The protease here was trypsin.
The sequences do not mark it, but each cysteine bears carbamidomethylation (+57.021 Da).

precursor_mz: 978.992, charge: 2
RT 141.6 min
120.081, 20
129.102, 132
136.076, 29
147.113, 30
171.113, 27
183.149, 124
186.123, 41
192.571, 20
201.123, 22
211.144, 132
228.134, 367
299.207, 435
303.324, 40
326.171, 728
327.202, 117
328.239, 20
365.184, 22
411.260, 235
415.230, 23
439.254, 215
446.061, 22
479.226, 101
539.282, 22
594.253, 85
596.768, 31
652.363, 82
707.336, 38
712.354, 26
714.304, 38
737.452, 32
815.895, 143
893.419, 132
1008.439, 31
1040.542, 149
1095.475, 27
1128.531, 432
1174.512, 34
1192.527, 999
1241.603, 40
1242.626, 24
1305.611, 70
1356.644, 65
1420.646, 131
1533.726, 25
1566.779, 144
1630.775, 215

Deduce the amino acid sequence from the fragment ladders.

Precursor neutral mass is 1955.969 Da (m/z 978.992, charge state 2+).

y series, reading in from the C-terminus, initial value water plus a proton (19.018):
y1 147.113: +128.095 = K
y3 365.184: +218.071 = a gap (could be A + M(+15.99), or M + S, in either order)
y4 479.226: +114.042 = N
y5 594.253: +115.027 = D
y6 707.336: +113.083 = L/I
y7 893.419: +186.083 = W
y8 1008.439: +115.020 = D
y9 1095.475: +87.036 = S
y10 1192.527: +97.052 = P
y11 1305.611: +113.084 = L/I
y12 1420.646: +115.035 = D
y13 1533.726: +113.080 = L/I
y14 1630.775: +97.049 = P
Gap from the last y ion to MH+: 326.20 = a gap (residues unknown)

Take a proton (1.007) as the start and read the b series from the N-terminus:
b2 171.113: +170.106 = a gap (could be A + V, or G + L/I, in either order)
b3 228.134: +57.021 = G
b4 327.202: +99.068 = V
b ion 652.363: +325.161 = a gap (residues unknown)

Together the steps give <gap 170.106>GVPLDLPSDWLDN<gap 218.071>K, with each open stretch written as its mass. Mass does not tell L from I, so L stands for either.

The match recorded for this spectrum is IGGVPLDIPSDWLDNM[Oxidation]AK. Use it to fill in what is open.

170.106: IG, 170.106 by calculation
218.071: M[Oxidation]A, 218.073 by calculation
Whole peptide: calculated 1955.966 Da, measured 1955.969.

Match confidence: 99%
Peak labels: y1-H2O (129.10) | y1 (147.11) | b2 (171.11) | int(PL-CO) (183.15) | y2-NH3 (201.12) | int(PL) (211.14) | b3 (228.13) | a4 (299.21) | int(PLD) (326.17) | b4 (327.20) | y3 (365.18) | y4-CH4SO (415.23) | int(PLDI) (439.25) | y4 (479.23) | y5 (594.25) | y10 2+ (596.77) | b7 (652.36) | y6 (707.34) | int(PSDWLD) (714.30) | y14 2+ (815.90) | y7 (893.42) | y8 (1008.44) | y9 (1095.48) | y10-CH4SO (1128.53) | y10-H2O (1174.51) | y10 (1192.53) | y11 (1305.61) | y12-CH4SO (1356.64) | y12 (1420.65) | y13 (1533.73) | y14-CH4SO (1566.78) | y14 (1630.78)